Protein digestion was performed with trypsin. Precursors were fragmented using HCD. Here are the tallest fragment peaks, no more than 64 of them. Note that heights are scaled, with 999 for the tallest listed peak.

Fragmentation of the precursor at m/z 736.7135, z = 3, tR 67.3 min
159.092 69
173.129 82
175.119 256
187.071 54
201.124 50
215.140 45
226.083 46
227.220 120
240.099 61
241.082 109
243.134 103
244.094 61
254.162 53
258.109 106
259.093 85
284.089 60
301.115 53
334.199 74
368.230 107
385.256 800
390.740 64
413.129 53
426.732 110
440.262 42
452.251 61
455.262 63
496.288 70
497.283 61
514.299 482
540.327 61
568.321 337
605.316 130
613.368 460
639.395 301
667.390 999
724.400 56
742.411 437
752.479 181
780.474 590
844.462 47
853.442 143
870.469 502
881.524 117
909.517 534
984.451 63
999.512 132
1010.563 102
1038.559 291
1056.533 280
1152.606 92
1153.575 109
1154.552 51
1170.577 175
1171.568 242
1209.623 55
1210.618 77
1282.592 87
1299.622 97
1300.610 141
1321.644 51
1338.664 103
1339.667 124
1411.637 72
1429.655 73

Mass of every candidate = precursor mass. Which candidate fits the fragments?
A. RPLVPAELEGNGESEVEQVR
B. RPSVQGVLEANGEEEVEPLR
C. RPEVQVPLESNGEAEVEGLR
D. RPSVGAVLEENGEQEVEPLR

Option D.

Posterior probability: 99%
Labelled peaks: y1 (175.12) | int GE (187.07) | int LE-CO (215.14) | int EN-H2O (226.08) | int EQ-H2O (240.10) | int EE-H2O (241.08) | int LE (243.13) | int EN (244.09) | b2 (254.16) | int EQ (258.11) | int EE (259.09) | int ENG (301.12) | b7++ (334.20) | y3-NH3 (368.23) | y3 (385.26) | b8++ (390.74) | y7-H2O++ (426.73) | b4 (440.26) | b9++ (455.26) | y4-H2O (496.29) | b5 (497.28) | y4 (514.30) | a6 (540.33) | b6 (568.32) | b12++ (605.32) | y5 (613.37) | a7 (639.40) | b7 (667.39) | y6-H2O (724.40) | y6 (742.41) | a8 (752.48) | b8 (780.47) | y7-NH3 (853.44) | y7 (870.47) | a9 (881.52) | b9 (909.52) | y8 (999.51) | a10 (1010.56) | b10 (1038.56) | y9 (1056.53) | b11 (1152.61) | y10 (1170.58) | b12 (1209.62) | b12 13C (1210.62) | y11-NH3 (1282.59) | y11 (1299.62) | b13-NH3 (1321.64) | b13 (1338.66) | b13 13C (1339.67) | y12-NH3 (1411.64)